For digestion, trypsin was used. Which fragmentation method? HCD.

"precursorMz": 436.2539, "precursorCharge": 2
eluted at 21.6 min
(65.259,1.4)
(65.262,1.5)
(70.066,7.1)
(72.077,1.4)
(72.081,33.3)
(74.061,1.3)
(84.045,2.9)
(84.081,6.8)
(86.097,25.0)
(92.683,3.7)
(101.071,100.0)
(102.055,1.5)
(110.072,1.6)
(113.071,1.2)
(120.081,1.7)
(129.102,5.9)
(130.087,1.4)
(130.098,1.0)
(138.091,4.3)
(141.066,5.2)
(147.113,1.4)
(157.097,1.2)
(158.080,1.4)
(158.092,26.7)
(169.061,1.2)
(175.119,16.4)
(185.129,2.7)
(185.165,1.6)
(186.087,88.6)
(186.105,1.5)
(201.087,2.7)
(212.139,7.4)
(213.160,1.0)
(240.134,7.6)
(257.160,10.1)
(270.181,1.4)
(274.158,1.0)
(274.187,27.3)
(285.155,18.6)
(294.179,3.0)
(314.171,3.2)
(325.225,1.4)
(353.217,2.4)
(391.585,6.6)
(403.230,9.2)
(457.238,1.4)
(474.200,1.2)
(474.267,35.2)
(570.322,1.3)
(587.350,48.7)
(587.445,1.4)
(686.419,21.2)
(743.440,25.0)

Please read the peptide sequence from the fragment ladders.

For precursor m/z 436.2539 and charge 2+: neutral mass 870.493 Da.

y ladder as read from the C-terminus, with water plus a proton (19.018) as the base:
y1 175.119: +156.101 = R
y2 274.187: +99.068 = V
y3 403.230: +129.043 = E
y4 474.267: +71.037 = A
y5 587.350: +113.083 = L/I
y6 686.419: +99.069 = V
y7 743.440: +57.021 = G
Subtract the last y ion from the whole peptide (MH+): 128.06 = A with the terminal +57.02

With a proton (1.007) as the starting point, the b ladder from the N-terminus reads:
b2 186.087: +185.080 = a gap that may be A + N, or G + Q (this step gives no order)
b3 285.155: +99.068 = V

Spectrum assigned to (+57.02)-AGVLAEVR (calc. 870.492 Da). The masses do not tell L from I, so that choice is not read from the ladders.

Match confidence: high, 85%
Fragment ions:
mz,ion
72.081,immonium V
84.045,immonium E-H2O
86.097,immonium L/I
101.071,a1
102.055,immonium E
129.102,int GV-CO
157.097,int GV
158.092,a2
175.119,y1
185.129,int LA
185.165,int VL-CO
186.087,b2
201.087,int AE
213.160,int VL
257.160,a3
270.181,int GVL
274.187,y2
285.155,b3
294.179,y5 2+
314.171,int LAE
403.230,y3
457.238,y4-NH3
474.267,y4
570.322,y5-NH3
587.350,y5
686.419,y6
743.440,y7